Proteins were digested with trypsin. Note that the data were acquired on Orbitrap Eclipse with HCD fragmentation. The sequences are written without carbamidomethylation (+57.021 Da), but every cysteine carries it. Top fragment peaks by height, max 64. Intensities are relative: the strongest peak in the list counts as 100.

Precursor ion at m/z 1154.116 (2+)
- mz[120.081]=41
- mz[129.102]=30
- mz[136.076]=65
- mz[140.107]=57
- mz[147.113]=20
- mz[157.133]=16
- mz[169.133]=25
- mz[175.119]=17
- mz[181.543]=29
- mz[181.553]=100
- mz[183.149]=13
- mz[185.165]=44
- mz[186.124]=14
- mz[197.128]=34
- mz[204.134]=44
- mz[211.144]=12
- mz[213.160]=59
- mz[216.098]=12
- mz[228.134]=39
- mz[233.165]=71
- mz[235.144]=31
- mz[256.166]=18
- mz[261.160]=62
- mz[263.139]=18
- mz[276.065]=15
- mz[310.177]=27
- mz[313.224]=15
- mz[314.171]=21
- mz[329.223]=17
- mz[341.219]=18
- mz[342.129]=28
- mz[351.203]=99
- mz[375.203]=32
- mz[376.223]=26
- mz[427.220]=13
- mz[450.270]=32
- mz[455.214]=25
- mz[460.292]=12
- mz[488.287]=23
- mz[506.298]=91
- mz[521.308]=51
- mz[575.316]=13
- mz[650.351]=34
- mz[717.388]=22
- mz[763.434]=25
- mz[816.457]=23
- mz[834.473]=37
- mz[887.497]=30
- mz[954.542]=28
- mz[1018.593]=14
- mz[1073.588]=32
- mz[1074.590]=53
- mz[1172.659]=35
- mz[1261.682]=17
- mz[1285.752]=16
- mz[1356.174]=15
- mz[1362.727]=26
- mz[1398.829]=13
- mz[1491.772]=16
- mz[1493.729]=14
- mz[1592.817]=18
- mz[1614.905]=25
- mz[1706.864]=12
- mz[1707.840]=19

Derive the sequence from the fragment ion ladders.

The precursor's neutral mass is 2306.217 Da, given m/z 1154.116 and charge 2+.

Here is the y series, read from the C-terminus and starting from water plus a proton (19.018):
y1 147.113: +128.095 = K
y2 204.134: +57.021 = G
y3 351.203: +147.069 = F
y4 450.270: +99.067 = V
y5 521.308: +71.038 = A
y6 650.351: +129.043 = E
y7 763.434: +113.083 = L/I
y8 834.473: +71.039 = A
y ion 1018.593: +184.120 = a gap that could be A + L/I
y ion 1261.682: +243.089 = a gap that could be D + Q, or E + N, or G + W
y ion 1362.727: +101.045 = T
y ion 1491.772: +129.045 = E
y ion 1592.817: +101.045 = T
y ion 1706.864: +114.047 = N
The whole peptide (MH+) lies 600.36 above the last y ion, matching an unread stretch

b series (read from the N-terminus; start 1.007, a proton):
b2 261.160: +260.153 = a gap that could be F + L/I
b ion 488.287: +227.127 = a gap that could be A + R, or L/I + N, or Q + V
b ion 816.457: +328.170 = an unread stretch

The complement of y 1706.864 lies 113.08 from b 488.287: L/I

Together the steps give [260.153 Da][227.127 Da]LNTET[243.089 Da][184.120 Da]ALEAVFGK, with each open stretch written as its mass. L stands for leucine or isoleucine, which have the same mass.

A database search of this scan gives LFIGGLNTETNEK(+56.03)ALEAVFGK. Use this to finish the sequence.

LF weighs 260.152, for the gap of 260.153.
IGG weighs 227.127, for the gap of 227.127.
NE weighs 243.086, for the gap of 243.089.
K(+56.03) weighs 184.121, for the gap of 184.120.
The peptide's calculated mass is 2306.216 Da.

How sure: high, 90%
Interpreted peaks:
- 120.081: Imm-F
- 129.102: y1-H2O
- 147.113: y1
- 186.124: y2-H2O
- 204.134: y2
- 228.134: internal IGG
- 233.165: a2
- 261.160: b2
- 314.171: internal ALE
- 341.219: internal IGGL
- 351.203: y3
- 375.203: internal FIGG
- 450.270: y4
- 460.292: a5
- 488.287: b5
- 521.308: y5
- 650.351: y6
- 763.434: y7
- 816.457: b8
- 834.473: y8
- 1018.593: y9
- 1261.682: y11
- 1362.727: y12
- 1491.772: y13
- 1592.817: y14
- 1706.864: y15